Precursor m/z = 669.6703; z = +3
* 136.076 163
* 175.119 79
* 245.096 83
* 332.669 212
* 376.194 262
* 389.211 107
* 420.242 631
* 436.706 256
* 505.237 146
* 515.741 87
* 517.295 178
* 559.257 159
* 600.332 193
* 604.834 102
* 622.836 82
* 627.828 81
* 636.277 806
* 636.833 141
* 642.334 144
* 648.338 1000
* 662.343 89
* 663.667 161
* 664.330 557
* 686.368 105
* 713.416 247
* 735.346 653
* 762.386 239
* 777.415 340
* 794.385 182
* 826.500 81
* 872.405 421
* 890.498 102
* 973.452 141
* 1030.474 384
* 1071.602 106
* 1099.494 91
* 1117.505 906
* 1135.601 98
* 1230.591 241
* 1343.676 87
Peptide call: [TMTpro]-DPM[Oxidation]LLSGTHVMEGSGR - firm, 99%
Molecular formula: C77[13C]7H140N22[15N]2O28S2
Calculated monoisotopic mass: 2005.9886 Da
Backbone bonds with an ion: 13 of 15
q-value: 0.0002
Explained peaks: 175.119 -> y(1)+, 245.096 -> PM[Oxidation] internal, 376.194 -> y(4)+, 420.242 -> b(1)+, 436.706 -> y(8)++, 505.237 -> y(5)+, 515.741 -> y(10)++, 517.295 -> b(2)+, 559.257 -> y(11)++, 600.332 -> b(3)-CH4SO+, 627.828 -> b(9)-H2O++, 636.277 -> y(6)+, 636.833 -> b(9)++, 648.338 -> precursor-CH4SO+++, 663.667 -> precursor-H2O+++, 664.330 -> b(3)+, 686.368 -> b(10)++, 713.416 -> b(4)-CH4SO+, 735.346 -> y(7)+, 762.386 -> y(15)-CH4SO++, 777.415 -> b(4)+, 794.385 -> y(15)++, 826.500 -> b(5)-CH4SO+, 872.405 -> y(8)+, 890.498 -> b(5)+, 973.452 -> y(9)+, 1030.474 -> y(10)+, 1071.602 -> b(8)-CH4SO+, 1099.494 -> y(11)-H2O+, 1117.505 -> y(11)+, 1135.601 -> b(8)+, 1230.591 -> y(12)+, 1343.676 -> y(13)+

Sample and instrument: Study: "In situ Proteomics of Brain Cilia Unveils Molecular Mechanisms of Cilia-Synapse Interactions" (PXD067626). Taxonomy: Mus musculus. Proximity biotinylation with an Arl13b-TurboID knock-in mouse was used to map the proteome of primary cilia in brain and compare it with kidney cilia. Streptavidin-enriched biotinylated proteins from TurboID and control tissues were quantified by multiplexed TMTpro proteomics after high-pH fractionation. Streptavidin bead enrichment of biotinylated proteins, on-bead trypsin digestion, TMTpro labelling, pooling, high-pH reversed-phase fractionation (6 or 12 fractions); nanoLC on Accucore C18 with FAIMS on Orbitrap Exploris 480 or Ascend, HCD MS2. Experimental condition: extract: streptavidin-enriched biotinylated proteins; fraction: fraction 5. Peptides were generated by digestion with trypsin. The fragmentation method was HCD.